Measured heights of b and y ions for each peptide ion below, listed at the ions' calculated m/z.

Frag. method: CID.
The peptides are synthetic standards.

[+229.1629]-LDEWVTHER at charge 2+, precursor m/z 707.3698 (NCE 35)
304.162, 4.0% y2
343.254, 15.0% b1
441.220, 7.0% y3
458.281, 100.0% b2
478.733, 2.0% y7^2+
536.246, 1.0% y8^2+
542.268, 24.0% y4
555.793, 12.0% b7^2+
587.324, 40.0% b3
620.314, 32.0% b8^2+
641.337, 13.0% y5
773.403, 20.0% b4
827.416, 49.0% y6
872.472, 31.0% b5
956.458, 89.0% y7
973.519, 24.0% b6
1071.485, 34.0% y8
1110.578, 9.0% b7
1239.621, 42.0% b8

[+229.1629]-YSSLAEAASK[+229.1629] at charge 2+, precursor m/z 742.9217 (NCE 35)
376.276, 33.0% y1
393.234, 32.0% b1
463.308, 52.0% y2
480.266, 33.0% b2
534.345, 56.0% y3
567.298, 39.0% b3
605.382, 100.0% y4
680.382, 77.0% b4
751.419, 38.0% b5
805.462, 81.0% y6
880.461, 94.0% b6
918.546, 33.0% y7
951.498, 60.0% b7
1005.578, 40.0% y8
1022.536, 64.0% b8
1092.610, 87.0% y9
1109.568, 26.0% b9

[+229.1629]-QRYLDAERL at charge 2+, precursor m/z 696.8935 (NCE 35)
288.203, 7.0% y2
358.229, 3.0% b1
417.246, 1.0% y3
440.232, 1.0% y7^2+
453.256, 6.0% b5^2+
488.283, 85.0% y4
488.774, 12.0% b6^2+
514.330, 4.0% b2
518.283, 1.0% y8^2+
553.296, 6.0% b7^2+
603.310, 5.0% y5
631.346, 75.0% b8^2+
677.393, 3.0% b3
716.394, 2.0% y6
790.477, 5.0% b4
879.457, 3.0% y7
905.504, 100.0% b5
976.541, 1.0% b6
1105.584, 9.0% b7

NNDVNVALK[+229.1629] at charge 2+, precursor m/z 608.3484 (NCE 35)
229.093, 5.0% b2
344.120, 19.0% b3
376.276, 73.0% y1
387.258, 1.0% y5^2+
443.188, 23.0% b4
489.360, 50.0% y2
494.305, 2.0% y7^2+
551.327, 2.0% y8^2+
557.231, 18.0% b5
560.397, 100.0% y3
656.300, 45.0% b6
659.465, 24.0% y4
727.337, 13.0% b7
773.508, 58.0% y5
840.421, 24.0% b8
872.577, 12.0% y6
987.604, 5.0% y7

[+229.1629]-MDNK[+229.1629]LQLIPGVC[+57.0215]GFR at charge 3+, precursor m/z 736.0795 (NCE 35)
361.211, 2.0% b1
379.209, 1.0% y3
396.695, 3.0% y7^2+
474.273, 10.0% b4^2+
476.238, 22.0% b2
530.815, 11.0% b5^2+
539.240, 4.0% y4
573.808, 2.0% y10^2+
590.281, 4.0% b3
594.844, 44.0% b6^2+
638.308, 3.0% y5
651.386, 100.0% b7^2+
695.329, 6.0% y6
707.928, 98.0% b8^2+
756.455, 2.0% b9^2+
784.965, 4.0% b10^2+
792.382, 86.0% y7
808.979, 3.0% y12^2+
834.500, 2.0% b11^2+
866.000, 47.0% y13^2+
905.466, 14.0% y8
914.515, 3.0% b12^2+
923.514, 10.0% y14^2+
943.026, 1.0% b13^2+
947.538, 2.0% b4
1016.560, 8.0% b14^2+
1018.550, 12.0% y9
1060.623, 2.0% b5
1146.609, 7.0% y10
1188.681, 1.0% b6
1259.693, 4.0% y11
1301.765, 1.0% b7
1414.849, 4.0% b8

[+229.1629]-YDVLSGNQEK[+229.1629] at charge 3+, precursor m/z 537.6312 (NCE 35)
317.192, 15.9% y3^2+
374.214, 13.6% y4^2+
376.276, 100.0% y1
446.240, 63.6% y6^2+
502.782, 13.6% y7^2+
505.318, 88.6% y2
508.260, 20.5% b2
552.317, 6.8% y8^2+
607.329, 29.6% b3
609.830, 61.4% y9^2+
633.377, 29.6% y3
720.413, 43.2% b4
747.420, 6.8% y4
804.441, 6.8% y5
807.445, 18.2% b5
864.466, 11.4% b6
891.473, 9.1% y6
978.509, 4.5% b7

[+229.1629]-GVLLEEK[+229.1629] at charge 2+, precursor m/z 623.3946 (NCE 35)
287.192, 38.0% b1
376.276, 76.0% y1
386.260, 81.0% b2
499.344, 93.0% b3
505.318, 86.0% y2
612.428, 56.0% b4
634.361, 62.0% y3
741.471, 86.0% b5
747.445, 89.0% y4
860.529, 100.0% y5
870.513, 56.0% b6
959.597, 18.0% y6

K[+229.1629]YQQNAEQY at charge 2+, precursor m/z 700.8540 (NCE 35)
310.140, 12.0% y2
439.182, 4.0% y3
446.248, 2.0% b5^2+
481.766, 9.0% b6^2+
510.219, 4.0% y4
521.328, 16.0% b2
546.288, 18.0% b7^2+
610.317, 100.0% b8^2+
624.262, 7.0% y5
649.387, 17.0% b3
752.321, 7.0% y6
777.446, 17.0% b4
880.380, 8.0% y7
891.489, 14.0% b5
962.526, 26.0% b6
1043.443, 1.0% y8
1091.568, 45.0% b7

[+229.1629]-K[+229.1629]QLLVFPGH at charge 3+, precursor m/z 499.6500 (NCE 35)
156.077, 9.0% y1
213.098, 2.0% y2
310.151, 10.0% y3
358.247, 2.0% b2^2+
414.789, 6.0% b3^2+
457.219, 3.0% y4
471.331, 13.0% b4^2+
520.865, 29.0% b5^2+
594.399, 53.0% b6^2+
642.926, 4.0% b7^2+
671.437, 100.0% b8^2+
1040.723, 2.0% b5

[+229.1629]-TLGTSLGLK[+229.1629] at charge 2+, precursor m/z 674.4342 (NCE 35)
330.236, 4.0% y4^2+
331.218, 51.0% b1
373.752, 1.0% y5^2+
376.276, 74.0% y1
444.302, 36.0% b2
489.360, 23.0% y2
501.323, 33.0% b3
509.329, 3.0% y8^2+
546.381, 92.0% y3
602.371, 45.0% b4
659.465, 62.0% y4
689.403, 40.0% b5
746.497, 53.0% y5
802.487, 44.0% b6
847.545, 34.0% y6
859.509, 37.0% b7
904.567, 100.0% y7
972.593, 42.0% b8
1017.651, 64.0% y8

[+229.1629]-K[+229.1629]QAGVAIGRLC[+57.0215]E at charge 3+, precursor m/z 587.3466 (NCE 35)
294.218, 15.4% b1^2+
308.091, 9.6% y2
358.247, 42.3% b2^2+
393.766, 34.6% b3^2+
421.175, 1.9% y3
422.276, 53.9% b4^2+
459.247, 3.8% y8^2+
471.810, 71.1% b5^2+
487.758, 1.9% y9^2+
507.329, 100.0% b6^2+
523.277, 5.8% y10^2+
563.871, 53.9% b7^2+
592.382, 13.5% b8^2+
634.298, 23.1% y5
670.432, 11.5% b9^2+
726.974, 3.8% b10^2+
747.382, 23.1% y6
786.524, 5.8% b3
818.419, 46.1% y7
843.545, 1.9% b4
917.487, 11.5% y8
942.614, 1.9% b5
974.509, 26.9% y9
1013.651, 3.8% b6
1045.546, 13.5% y10
1173.604, 7.7% y11

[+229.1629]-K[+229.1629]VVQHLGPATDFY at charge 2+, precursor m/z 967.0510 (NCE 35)
329.150, 2.0% y2
545.224, 2.0% y4
574.772, 1.0% y10^2+
582.387, 19.0% b6^2+
587.428, 15.0% b1
610.898, 16.0% b7^2+
616.261, 3.0% y5
624.306, 2.0% y11^2+
659.424, 5.0% b8^2+
673.841, 2.0% y12^2+
686.497, 15.0% b2
694.943, 16.0% b9^2+
713.314, 11.0% y6
745.466, 7.0% b10^2+
770.336, 17.0% y7
785.565, 28.0% b3
802.980, 100.0% b11^2+
876.514, 53.0% b12^2+
883.420, 8.0% y8
913.624, 29.0% b4
1020.479, 9.0% y9
1050.682, 36.0% b5
1148.537, 2.0% y10
1163.766, 38.0% b6
1220.788, 21.0% b7
1247.605, 3.0% y11
1346.674, 3.0% y12

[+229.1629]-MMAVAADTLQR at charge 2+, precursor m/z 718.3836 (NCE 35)
361.211, 13.0% b1
416.262, 2.0% y3
492.251, 17.0% b2
517.309, 100.0% y4
563.288, 20.0% b3
632.336, 6.0% y5
662.357, 29.0% b4
703.373, 10.0% y6
733.394, 16.0% b5
774.410, 21.0% y7
804.431, 11.0% b6
873.479, 14.0% y8
919.458, 85.0% b7
944.516, 16.0% y9
1020.506, 7.0% b8
1075.556, 23.0% y10
1133.590, 3.0% b9
1261.648, 7.0% b10